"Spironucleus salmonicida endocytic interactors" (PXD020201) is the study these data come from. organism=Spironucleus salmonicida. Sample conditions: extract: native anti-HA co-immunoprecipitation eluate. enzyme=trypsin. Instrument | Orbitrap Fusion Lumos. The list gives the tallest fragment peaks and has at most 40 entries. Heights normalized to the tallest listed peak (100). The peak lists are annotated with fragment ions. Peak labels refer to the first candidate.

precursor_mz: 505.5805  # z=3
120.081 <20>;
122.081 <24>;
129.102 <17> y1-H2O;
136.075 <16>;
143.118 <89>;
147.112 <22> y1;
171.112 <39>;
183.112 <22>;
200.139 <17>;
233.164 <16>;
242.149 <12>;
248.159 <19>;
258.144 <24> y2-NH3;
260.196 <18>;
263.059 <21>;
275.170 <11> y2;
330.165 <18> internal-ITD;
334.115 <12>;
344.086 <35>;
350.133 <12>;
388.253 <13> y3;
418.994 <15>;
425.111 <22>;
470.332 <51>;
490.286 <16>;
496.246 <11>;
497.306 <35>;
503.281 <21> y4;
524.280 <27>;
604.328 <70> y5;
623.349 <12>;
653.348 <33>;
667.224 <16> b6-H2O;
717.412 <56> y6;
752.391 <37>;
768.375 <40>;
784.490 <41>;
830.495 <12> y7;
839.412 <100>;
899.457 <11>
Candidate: MAM[+15.9949]M[+15.9949]TSIITDLQK
How sure: 55%
Competing matches: M[+15.9949]AMM[+15.9949]TSIITDLQK (25%); M[+15.9949]AM[+15.9949]MTSIITDLQK (20%)
Localization is not certain.
From protein: Clathrin heavy chain (SS50377_14164, V6LQ88); Residues: 1819-1831; Species: Spironucleus salmonicida